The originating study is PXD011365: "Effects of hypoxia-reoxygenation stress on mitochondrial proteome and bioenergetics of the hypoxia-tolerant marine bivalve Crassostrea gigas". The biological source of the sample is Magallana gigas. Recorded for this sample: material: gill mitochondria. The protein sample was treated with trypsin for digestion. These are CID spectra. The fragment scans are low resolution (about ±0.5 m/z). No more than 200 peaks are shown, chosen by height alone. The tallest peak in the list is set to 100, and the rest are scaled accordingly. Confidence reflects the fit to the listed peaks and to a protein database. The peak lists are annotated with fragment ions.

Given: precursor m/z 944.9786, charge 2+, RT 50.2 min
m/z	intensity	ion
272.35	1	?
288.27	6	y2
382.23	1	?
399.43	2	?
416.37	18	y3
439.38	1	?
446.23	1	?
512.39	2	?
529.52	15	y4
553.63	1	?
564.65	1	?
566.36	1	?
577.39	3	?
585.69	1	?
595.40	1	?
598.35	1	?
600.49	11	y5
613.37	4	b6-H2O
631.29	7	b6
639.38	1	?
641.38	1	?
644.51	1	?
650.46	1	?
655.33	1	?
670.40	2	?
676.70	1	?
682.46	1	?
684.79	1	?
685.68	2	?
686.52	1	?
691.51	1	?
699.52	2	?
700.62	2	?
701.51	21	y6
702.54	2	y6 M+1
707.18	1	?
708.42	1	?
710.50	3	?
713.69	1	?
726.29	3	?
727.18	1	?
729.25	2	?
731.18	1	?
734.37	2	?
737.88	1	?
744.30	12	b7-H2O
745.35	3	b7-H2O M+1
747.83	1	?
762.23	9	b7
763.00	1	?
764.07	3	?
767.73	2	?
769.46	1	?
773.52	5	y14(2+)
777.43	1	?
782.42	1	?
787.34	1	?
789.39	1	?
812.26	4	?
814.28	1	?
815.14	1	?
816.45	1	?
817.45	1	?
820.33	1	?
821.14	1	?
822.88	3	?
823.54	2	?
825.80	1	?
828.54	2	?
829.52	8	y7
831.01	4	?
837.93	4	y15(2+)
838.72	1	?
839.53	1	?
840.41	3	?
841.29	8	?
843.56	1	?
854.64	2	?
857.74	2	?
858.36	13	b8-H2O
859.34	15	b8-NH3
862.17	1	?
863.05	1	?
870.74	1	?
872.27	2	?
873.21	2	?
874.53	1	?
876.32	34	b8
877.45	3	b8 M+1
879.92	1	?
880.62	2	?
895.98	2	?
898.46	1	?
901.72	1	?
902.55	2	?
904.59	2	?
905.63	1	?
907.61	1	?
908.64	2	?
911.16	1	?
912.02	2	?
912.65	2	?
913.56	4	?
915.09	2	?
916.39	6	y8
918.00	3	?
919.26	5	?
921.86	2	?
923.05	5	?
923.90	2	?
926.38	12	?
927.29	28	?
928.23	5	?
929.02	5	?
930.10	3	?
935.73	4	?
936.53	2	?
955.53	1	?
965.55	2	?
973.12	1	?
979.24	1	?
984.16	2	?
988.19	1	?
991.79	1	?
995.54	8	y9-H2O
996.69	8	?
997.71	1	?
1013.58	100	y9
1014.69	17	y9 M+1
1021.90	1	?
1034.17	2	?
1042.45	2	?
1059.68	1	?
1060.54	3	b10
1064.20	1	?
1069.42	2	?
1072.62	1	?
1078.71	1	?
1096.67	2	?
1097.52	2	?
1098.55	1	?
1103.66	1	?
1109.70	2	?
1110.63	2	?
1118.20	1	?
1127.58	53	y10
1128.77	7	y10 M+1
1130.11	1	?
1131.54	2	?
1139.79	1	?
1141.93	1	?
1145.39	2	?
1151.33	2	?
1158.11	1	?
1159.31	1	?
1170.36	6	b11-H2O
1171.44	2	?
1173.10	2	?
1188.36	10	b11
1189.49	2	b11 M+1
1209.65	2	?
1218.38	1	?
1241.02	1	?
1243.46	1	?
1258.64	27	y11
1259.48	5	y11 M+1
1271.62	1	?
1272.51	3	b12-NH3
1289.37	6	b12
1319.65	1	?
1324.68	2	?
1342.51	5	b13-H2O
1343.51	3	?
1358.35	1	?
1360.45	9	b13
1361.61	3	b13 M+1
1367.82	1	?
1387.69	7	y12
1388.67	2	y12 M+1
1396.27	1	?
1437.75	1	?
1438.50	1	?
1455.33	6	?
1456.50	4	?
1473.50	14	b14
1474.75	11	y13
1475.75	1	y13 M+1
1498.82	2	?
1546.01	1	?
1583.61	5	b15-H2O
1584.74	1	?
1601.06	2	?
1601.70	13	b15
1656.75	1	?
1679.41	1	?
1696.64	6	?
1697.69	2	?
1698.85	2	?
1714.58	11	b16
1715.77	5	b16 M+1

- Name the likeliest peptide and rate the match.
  {"LTEASEMNPSQTALQLR": "near certain"}

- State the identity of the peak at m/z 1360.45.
  That's b13 at m/z 1360.45, in other words the first 13 residues (LTEASEMNPSQTA), charge 1+.

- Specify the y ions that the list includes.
  y2, y3, y4, y5, y6, y7, y8, y9, y10, y11, y12, y13, y14 and y15.